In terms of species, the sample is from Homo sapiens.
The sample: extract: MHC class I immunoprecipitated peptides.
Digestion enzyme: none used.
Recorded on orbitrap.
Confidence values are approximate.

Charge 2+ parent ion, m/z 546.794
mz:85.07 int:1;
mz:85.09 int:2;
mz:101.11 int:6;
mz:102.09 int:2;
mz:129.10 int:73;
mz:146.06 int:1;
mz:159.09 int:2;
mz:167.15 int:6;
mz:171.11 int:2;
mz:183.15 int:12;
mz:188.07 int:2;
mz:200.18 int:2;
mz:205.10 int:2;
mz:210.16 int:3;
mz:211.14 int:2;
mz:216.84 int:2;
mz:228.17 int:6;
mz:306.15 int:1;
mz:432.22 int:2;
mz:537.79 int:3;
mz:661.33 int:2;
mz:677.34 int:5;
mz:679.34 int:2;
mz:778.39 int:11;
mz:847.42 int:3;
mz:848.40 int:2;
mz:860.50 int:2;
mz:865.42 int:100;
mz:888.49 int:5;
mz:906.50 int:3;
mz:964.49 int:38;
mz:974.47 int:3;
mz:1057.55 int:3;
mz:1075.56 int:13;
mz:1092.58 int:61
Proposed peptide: KVSTSRQTW (confident, 99%)
Modified residues: none; Elemental formula: C47H77N15O15; Theoretical neutral mass: 1091.5724 Da; Backbone bonds with an ion: 6 of 8; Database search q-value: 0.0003; Neutral mass: 1091.573 Da
Fragment annotation:
mz:85.07 int:1 "unknown";
mz:85.09 int:2 "unknown";
mz:101.11 int:6 "a1";
mz:102.09 int:2 "unknown";
mz:129.10 int:73 "unknown";
mz:146.06 int:1 "unknown";
mz:159.09 int:2 "imm. W";
mz:167.15 int:6 "unknown";
mz:171.11 int:2 "unknown";
mz:183.15 int:12 "unknown";
mz:188.07 int:2 "unknown";
mz:200.18 int:2 "a2";
mz:205.10 int:2 "y1";
mz:210.16 int:3 "b2-H2O";
mz:211.14 int:2 "b2-NH3";
mz:216.84 int:2 "unknown";
mz:228.17 int:6 "b2";
mz:306.15 int:1 "y2";
mz:432.22 int:2 "STSR internal";
mz:537.79 int:3 "prec-H2O^2+";
mz:661.33 int:2 "unknown";
mz:677.34 int:5 "y5";
mz:679.34 int:2 "unknown";
mz:778.39 int:11 "y6";
mz:847.42 int:3 "unknown";
mz:848.40 int:2 "unknown";
mz:860.50 int:2 "a8";
mz:865.42 int:100 "y7";
mz:888.49 int:5 "b8";
mz:906.50 int:3 "unknown";
mz:964.49 int:38 "y8";
mz:974.47 int:3 "unknown";
mz:1057.55 int:3 "unknown";
mz:1075.56 int:13 "unknown";
mz:1092.58 int:61 "prec"